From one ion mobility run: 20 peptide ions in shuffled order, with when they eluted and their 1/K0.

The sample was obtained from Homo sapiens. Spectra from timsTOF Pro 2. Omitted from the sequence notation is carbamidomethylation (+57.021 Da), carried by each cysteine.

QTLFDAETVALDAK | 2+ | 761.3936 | 75.9 min | 1.056
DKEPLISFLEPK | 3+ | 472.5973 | 78.4 min | 0.814
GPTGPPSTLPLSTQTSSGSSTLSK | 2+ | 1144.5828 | 61.4 min | 1.285
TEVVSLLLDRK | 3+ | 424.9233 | 65.8 min | 0.789
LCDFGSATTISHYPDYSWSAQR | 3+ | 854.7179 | 71.5 min | 0.983
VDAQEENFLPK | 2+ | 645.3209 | 65.6 min | 0.961
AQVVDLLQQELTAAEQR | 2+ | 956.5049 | 90.9 min | 1.174
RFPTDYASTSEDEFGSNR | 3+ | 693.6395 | 57.0 min | 0.929
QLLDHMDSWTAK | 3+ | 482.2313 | 60.5 min | 0.818
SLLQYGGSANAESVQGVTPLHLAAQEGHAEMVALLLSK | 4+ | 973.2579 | 96.0 min | 1.138
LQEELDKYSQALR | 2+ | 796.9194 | 57.6 min | 1.095
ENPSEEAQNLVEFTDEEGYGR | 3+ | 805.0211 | 78.4 min | 1.008
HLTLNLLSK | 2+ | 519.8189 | 58.2 min | 0.914
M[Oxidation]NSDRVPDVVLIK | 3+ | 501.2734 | 58.8 min | 0.864
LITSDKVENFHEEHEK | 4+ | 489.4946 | 35.0 min | 0.827
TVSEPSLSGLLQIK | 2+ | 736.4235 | 83.2 min | 1.048
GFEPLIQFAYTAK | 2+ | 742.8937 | 86.7 min | 1.047
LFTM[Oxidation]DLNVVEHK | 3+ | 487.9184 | 59.8 min | 0.800
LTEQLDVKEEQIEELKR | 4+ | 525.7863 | 57.4 min | 0.837
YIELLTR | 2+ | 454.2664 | 59.7 min | 0.846